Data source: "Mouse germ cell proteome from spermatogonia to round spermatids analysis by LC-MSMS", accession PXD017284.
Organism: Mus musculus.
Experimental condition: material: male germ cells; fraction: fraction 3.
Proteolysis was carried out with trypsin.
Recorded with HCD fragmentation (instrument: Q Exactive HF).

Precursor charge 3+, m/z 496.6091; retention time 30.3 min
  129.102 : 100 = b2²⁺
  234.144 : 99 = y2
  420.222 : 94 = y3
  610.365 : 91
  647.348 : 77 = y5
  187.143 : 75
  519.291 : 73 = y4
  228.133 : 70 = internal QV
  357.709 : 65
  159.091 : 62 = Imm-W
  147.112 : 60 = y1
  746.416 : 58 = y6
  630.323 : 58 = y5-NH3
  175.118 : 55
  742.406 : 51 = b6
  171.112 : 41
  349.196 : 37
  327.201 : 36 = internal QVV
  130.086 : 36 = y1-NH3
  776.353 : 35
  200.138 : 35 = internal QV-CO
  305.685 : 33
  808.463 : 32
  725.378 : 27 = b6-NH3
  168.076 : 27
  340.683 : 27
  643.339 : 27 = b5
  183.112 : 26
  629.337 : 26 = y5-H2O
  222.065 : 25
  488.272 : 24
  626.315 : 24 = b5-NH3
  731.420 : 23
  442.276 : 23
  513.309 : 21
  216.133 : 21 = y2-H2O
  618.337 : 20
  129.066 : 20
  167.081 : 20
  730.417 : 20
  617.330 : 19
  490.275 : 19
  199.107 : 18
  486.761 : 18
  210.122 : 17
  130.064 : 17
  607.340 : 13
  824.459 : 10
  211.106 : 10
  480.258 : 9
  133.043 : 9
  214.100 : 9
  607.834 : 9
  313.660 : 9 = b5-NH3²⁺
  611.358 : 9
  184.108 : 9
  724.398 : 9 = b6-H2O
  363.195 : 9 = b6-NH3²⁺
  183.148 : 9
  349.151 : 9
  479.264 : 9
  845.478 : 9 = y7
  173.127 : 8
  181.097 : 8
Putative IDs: {"KKEEQVVQVWSK": "very high, 99%"}
Molecular formula: C67H110N18O20 | Precursor mass error: -6.0 ppm | Backbone bonds with an ion: 8 of 11 | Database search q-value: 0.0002 | From protein: Protein PRRC2C (Prrc2c, Q3TLH4) | Organism: Mus musculus | Measured neutral mass: 1486.805 Da
Another precursor seems to contribute: QGPTPAGLPR, 2+, precursor 497.27. Ions: y1 175.118, y4 442.276, y5 513.309, y6 610.365, y8 808.463